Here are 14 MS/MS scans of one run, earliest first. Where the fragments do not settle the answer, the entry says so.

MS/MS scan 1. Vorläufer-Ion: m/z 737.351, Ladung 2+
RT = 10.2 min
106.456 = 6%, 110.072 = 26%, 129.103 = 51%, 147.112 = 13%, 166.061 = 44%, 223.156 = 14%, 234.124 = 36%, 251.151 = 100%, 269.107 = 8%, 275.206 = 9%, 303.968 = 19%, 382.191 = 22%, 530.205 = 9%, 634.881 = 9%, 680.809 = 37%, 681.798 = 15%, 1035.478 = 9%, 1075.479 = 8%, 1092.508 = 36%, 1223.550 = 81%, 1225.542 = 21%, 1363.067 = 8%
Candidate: IHMGNC(+57.02)AENTAKK
Conf.: 0.99
Bond coverage: 6 of 12
Source protein: Acetyl-CoA acetyltransferase, mitochondrial (Acat1, Q8QZT1)
Protein positions: 188-200
Marked peaks: 251.151 b2, 1223.550 y11, 129.103 y1-H2O, 680.809 y12^2, 1092.508 y10, 110.072 imm. H, 382.191 b3, 223.156 a2, 147.112 y1, 275.206 y2, 1035.478 y9, 1075.479 y10-NH3, 269.107 int. HM

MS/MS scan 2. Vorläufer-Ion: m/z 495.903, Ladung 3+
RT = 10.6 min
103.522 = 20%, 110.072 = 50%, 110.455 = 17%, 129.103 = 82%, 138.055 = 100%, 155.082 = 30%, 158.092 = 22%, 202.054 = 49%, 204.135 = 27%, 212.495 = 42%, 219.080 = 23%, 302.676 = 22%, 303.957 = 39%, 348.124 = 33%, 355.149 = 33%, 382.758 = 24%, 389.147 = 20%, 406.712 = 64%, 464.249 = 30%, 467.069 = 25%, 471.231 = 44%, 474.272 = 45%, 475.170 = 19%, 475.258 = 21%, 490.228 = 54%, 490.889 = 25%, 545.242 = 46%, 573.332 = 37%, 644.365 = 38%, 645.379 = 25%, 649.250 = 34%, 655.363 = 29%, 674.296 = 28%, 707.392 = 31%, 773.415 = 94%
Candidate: SWRDEGREHTGR
Conf.: 0.60
Marked peaks: 406.712 y7^2, 490.228 parent-NH3^3, 110.072 imm. H, 545.242 b4, 471.231 y8^2, 674.296 b5, 158.092 y1-NH3

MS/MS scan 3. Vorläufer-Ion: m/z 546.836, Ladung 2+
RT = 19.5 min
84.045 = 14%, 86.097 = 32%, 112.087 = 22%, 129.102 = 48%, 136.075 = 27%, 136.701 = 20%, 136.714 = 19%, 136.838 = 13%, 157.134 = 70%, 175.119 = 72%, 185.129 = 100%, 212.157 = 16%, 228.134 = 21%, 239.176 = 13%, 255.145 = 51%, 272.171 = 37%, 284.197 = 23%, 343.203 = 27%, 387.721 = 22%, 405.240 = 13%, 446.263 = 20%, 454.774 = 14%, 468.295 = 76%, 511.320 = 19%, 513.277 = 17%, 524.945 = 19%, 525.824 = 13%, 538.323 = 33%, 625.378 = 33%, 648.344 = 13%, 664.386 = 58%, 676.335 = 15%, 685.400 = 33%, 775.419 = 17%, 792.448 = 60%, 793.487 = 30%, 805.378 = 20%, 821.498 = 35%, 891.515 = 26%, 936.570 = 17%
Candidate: ALVQGRPVPR
Conf.: 0.99
Bond coverage: 6 of 9
Source protein: Titin (Ttn, A2ASS6)
Protein positions: 29769-29778
Marked peaks: 185.129 b2, 468.295 y4, 175.119 y1, 157.134 a2, 792.448 y7-NH3, 664.386 y6-NH3, 255.145 y2-NH3, 272.171 y2, 821.498 b8, 538.323 parent-NH3^2, 625.378 b6, 86.097 imm. L/I, 891.515 y8-NH3, 284.197 b3, 112.087 imm. R-NH3, 228.134 int. VQ, 446.263 y8-NH3^2, 511.320 y9^2, 454.774 y8^2, 84.045 imm. Q-NH3, 405.240 y7^2

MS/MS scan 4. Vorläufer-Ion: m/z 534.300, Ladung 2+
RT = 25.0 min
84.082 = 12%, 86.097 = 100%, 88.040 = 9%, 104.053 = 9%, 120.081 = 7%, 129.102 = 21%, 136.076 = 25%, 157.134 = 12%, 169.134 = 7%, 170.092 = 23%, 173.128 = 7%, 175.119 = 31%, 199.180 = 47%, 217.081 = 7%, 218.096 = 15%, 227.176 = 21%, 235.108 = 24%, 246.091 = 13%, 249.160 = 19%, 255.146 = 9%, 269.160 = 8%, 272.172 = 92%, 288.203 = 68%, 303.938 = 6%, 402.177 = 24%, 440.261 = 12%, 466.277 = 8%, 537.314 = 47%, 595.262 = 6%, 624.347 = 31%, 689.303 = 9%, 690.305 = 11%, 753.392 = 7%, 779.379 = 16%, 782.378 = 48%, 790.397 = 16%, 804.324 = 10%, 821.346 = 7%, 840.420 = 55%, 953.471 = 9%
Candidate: ILSESPPPAR as its M+1 isotope
Conf.: 0.90
Bond coverage: 6 of 9
Marked peaks: 86.097 imm. L/I, 840.420 y8, 537.314 y5, 199.180 a2, 624.347 y6, 175.119 y1, 227.176 b2, 440.261 y4, 269.160 y5^2, 753.392 y7

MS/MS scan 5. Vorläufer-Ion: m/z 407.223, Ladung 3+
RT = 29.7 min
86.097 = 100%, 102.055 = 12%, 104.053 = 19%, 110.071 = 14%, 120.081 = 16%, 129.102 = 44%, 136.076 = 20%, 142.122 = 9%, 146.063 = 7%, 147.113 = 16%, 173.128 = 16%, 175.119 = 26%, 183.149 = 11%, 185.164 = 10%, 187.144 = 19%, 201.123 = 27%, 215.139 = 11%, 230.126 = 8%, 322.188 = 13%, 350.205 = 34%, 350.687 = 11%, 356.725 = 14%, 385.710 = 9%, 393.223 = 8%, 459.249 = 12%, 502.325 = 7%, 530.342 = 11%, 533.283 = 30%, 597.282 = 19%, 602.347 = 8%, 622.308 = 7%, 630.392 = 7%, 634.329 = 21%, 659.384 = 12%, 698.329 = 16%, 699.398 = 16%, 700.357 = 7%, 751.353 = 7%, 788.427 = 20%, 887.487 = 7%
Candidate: no peptide assigned

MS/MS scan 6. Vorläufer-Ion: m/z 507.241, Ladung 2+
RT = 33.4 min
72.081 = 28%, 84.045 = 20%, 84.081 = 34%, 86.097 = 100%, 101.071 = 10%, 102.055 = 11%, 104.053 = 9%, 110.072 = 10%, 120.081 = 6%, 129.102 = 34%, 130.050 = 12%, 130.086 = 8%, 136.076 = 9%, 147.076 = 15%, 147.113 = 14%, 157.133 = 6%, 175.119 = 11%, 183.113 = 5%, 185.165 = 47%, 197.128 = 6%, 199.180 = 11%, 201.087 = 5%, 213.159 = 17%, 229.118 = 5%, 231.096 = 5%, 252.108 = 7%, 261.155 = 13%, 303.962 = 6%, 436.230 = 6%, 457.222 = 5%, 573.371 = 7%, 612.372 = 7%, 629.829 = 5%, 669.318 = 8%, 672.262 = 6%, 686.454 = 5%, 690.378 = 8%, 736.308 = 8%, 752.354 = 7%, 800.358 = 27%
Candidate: unidentified

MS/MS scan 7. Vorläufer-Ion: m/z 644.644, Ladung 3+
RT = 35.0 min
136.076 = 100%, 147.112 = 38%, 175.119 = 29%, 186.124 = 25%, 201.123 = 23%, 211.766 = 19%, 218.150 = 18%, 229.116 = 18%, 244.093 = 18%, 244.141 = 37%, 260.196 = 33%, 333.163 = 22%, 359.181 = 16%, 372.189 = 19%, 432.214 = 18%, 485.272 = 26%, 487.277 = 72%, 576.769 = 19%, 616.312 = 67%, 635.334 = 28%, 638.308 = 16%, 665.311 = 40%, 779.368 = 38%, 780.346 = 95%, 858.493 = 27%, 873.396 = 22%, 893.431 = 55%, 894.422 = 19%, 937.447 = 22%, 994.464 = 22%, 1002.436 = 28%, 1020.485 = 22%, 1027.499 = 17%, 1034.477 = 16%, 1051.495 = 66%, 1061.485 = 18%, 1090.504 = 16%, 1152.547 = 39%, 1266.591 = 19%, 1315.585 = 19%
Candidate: no peptide assigned

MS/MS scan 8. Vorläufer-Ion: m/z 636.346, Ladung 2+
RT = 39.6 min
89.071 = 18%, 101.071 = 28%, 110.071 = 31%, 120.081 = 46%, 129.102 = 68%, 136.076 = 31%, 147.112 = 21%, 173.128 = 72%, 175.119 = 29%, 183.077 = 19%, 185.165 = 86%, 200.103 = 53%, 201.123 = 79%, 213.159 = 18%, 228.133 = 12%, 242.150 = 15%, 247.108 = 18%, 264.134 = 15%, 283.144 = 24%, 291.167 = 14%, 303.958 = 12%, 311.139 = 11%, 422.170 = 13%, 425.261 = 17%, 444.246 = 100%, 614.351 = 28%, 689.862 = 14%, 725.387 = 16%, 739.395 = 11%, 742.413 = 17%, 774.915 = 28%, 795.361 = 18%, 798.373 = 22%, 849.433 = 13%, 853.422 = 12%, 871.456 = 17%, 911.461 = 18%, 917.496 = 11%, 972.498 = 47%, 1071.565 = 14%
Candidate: SLVTEQGLPAEK
Conf.: 0.99
Bond coverage: 7 of 11
Source protein: Cardiomyopathy-associated protein 5 (Cmya5, Q70KF4)
Protein positions: 1956-1967
Marked peaks: 444.246 y4, 201.123 b2, 173.128 a2, 129.102 y1-H2O, 972.498 y9, 614.351 y6, 101.071 imm. Q, 147.112 y1, 742.413 y7, 871.456 y8, 725.387 y7-NH3, 1071.565 y10

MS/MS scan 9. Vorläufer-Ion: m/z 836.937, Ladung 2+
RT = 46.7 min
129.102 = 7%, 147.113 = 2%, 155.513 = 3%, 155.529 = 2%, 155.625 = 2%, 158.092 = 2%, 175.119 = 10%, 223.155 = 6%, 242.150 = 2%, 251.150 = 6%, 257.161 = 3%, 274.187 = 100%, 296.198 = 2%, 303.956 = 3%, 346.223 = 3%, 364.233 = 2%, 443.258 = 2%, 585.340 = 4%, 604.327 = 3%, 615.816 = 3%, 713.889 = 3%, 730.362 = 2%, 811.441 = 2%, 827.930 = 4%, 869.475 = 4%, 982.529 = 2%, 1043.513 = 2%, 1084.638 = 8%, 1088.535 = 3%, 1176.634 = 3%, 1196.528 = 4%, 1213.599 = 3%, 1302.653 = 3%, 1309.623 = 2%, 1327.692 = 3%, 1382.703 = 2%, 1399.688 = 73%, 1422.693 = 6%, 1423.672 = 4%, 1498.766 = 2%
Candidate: VTLEC(+57.02)ELSRPVDVR
Conf.: 0.90
Bond coverage: 4 of 13
Source protein: Obscurin (Obscn, A2AAJ9)
Protein positions: 2616-2629
Marked peaks: 274.187 y2, 1399.688 b12, 175.119 y1, 585.340 y5, 827.930 parent-H2O^2, 1088.535 b9, 615.816 y10^2, 257.161 y2-NH3, 1213.599 y10-NH3, 811.441 y7-NH3, 158.092 y1-NH3, 1498.766 b13, 296.198 b3-H2O, 443.258 b4

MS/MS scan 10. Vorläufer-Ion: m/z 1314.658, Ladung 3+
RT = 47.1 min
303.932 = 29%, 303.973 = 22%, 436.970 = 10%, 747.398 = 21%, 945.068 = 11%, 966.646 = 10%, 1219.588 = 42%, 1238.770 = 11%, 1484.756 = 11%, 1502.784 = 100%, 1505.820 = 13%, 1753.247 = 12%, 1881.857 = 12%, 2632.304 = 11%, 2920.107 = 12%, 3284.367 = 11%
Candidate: no peptide assigned

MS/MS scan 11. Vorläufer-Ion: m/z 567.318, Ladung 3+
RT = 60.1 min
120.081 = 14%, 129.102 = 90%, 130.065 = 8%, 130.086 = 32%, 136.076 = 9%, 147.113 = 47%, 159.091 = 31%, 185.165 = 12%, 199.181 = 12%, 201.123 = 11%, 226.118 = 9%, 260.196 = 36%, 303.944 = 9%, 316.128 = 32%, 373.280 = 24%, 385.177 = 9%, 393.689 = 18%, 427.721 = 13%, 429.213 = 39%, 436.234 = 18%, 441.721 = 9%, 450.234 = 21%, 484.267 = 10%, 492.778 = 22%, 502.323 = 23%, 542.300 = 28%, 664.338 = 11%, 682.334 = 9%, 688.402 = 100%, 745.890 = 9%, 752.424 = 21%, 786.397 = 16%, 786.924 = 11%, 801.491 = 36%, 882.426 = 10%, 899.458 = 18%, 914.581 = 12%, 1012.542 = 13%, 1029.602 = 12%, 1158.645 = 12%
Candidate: KNNGKEDLIWEILK
Conf.: 0.99
Bond coverage: 9 of 13
Source protein: Serotransferrin (Tf, Q921I1)
Protein positions: 274-287
Marked peaks: 688.402 y5, 129.102 y1-H2O, 147.113 y1, 429.213 int. IWE, 260.196 y2, 801.491 y6, 316.128 int. WE, 130.086 y1-NH3, 159.091 imm. W, 542.300 b5, 373.280 y3, 502.323 y4, 450.234 b8^2, 393.689 b7^2, 899.458 b8, 1012.542 b9, 1029.602 y8, 914.581 y7, 1158.645 y9, 664.338 b11^2, 882.426 b8-NH3, 385.177 b7-NH3^2, 441.721 b8-NH3^2, 226.118 b2-NH3

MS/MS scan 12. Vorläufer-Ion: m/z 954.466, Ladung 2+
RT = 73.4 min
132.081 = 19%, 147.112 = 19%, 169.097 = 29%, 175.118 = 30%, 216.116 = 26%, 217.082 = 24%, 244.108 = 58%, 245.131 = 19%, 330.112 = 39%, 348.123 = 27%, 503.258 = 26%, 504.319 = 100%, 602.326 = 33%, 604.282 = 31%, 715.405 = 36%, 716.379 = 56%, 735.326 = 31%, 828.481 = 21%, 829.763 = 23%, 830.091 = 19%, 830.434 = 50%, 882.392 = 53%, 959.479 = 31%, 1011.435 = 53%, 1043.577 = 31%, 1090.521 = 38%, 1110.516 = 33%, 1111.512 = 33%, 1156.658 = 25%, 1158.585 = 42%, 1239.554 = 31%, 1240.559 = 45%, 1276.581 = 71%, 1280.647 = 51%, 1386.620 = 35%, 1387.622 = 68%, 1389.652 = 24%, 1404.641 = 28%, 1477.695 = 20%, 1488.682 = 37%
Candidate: LSYC(+57.02)GGGEALAIPFEPAR
Conf.: 0.55
Close rivals: APVYSGSSPVSGYFVDFK as its M+1 isotope (confidence 0.10)
The evidence is split between these peptides.
Marked peaks, assuming the first: 716.379 y6, 175.118 y1
Probably co-isolated: DTMATFEC(+57.02)ETSEPFIK, 2+, precursor 953.42. Ions: 147.112 y1, 217.082 b2, 348.123 b3, 504.319 y4, 1110.516 y9, 1239.554 y10, 1386.620 y11

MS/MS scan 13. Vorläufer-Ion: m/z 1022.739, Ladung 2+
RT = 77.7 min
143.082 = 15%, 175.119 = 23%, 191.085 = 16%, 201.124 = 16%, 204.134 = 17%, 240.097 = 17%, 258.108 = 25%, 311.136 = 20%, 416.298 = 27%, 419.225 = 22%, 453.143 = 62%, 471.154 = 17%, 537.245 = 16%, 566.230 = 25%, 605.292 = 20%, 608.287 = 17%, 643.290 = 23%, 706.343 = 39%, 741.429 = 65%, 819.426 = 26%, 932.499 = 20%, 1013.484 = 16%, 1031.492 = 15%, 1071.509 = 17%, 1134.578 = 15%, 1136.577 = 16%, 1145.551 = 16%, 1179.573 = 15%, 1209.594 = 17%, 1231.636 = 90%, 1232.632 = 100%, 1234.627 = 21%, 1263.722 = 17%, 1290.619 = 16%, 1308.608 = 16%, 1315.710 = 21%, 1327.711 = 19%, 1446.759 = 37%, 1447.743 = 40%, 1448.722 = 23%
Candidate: no peptide assigned

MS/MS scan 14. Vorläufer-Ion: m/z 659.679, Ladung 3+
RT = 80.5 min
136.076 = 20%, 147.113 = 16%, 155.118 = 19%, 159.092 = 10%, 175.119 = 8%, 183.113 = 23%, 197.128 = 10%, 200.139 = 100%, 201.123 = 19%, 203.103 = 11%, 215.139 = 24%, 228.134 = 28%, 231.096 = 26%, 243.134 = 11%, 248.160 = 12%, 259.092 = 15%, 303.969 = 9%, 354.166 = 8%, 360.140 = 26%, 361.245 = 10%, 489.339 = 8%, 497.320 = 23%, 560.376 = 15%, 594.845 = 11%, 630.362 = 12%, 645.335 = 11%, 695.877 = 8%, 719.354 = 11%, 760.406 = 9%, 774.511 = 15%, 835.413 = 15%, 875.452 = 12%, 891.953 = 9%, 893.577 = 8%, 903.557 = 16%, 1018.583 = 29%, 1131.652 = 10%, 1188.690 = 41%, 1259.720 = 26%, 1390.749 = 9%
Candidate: NLTEEMAGLDETIAKLTK
Conf.: 0.99
Bond coverage: 14 of 17
Marked peaks: 200.139 a2, 1188.690 y11, 1018.583 y9, 228.134 b2, 1259.720 y12, 360.140 int. TEE, 231.096 int. TE, 215.139 int. LT, 903.557 y8, 147.113 y1, 774.511 y7, 259.092 int. EE, 560.376 y5, 875.452 y16^2, 630.362 y12^2, 248.160 y2, 203.103 int. TE-CO, 594.845 y11^2, 197.128 int. LT-H2O, 1131.652 y10, 361.245 y3, 760.406 y14^2, 1390.749 y13, 489.339 y4, 695.877 y13^2

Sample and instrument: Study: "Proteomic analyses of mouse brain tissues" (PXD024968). Source organism: Mus musculus. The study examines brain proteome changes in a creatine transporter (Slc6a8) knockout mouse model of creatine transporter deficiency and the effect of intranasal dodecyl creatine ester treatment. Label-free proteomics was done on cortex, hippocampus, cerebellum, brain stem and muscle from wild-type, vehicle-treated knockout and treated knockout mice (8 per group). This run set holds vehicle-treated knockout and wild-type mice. Tissue proteins run briefly into an SDS-PAGE gel, single band excised, trypsin digested; label-free shotgun LC-MS/MS on a Q Exactive HF; Mascot search against mouse SwissProt. The proteins had been digested by trypsin. The mass spectrometer used was Q Exactive HF, with HCD as the fragmentation method.